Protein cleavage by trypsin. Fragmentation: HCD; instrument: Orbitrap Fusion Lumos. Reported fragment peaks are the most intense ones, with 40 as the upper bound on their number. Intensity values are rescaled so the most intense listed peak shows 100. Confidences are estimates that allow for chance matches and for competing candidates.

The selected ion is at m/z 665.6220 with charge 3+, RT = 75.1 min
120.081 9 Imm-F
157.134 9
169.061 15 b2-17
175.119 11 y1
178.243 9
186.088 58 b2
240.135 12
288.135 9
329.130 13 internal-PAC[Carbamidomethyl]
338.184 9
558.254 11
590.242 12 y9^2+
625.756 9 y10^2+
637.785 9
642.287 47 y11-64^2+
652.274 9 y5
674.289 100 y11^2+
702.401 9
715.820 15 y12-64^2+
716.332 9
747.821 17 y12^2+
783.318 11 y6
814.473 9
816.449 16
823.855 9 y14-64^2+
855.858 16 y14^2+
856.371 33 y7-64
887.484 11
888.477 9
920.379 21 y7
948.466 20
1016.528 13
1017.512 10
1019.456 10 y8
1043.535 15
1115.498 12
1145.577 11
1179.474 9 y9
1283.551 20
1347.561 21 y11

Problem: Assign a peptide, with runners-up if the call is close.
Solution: ANVDTFPAC[Carbamidomethyl]VHMM[Oxidation]SNER (95%)

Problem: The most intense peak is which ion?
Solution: m/z 674.289 is identified as y11^2+, representing the last 11 residues (PACVHMMSNER), charge 2+.

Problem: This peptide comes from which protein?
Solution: Large ribosomal subunit protein uL16 (rpl-10L, Q09533), residues 41 to 57.

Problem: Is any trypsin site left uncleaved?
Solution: None.

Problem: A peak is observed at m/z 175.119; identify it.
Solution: That's y1 at m/z 175.119, in other words the last residue (R), charge 1+.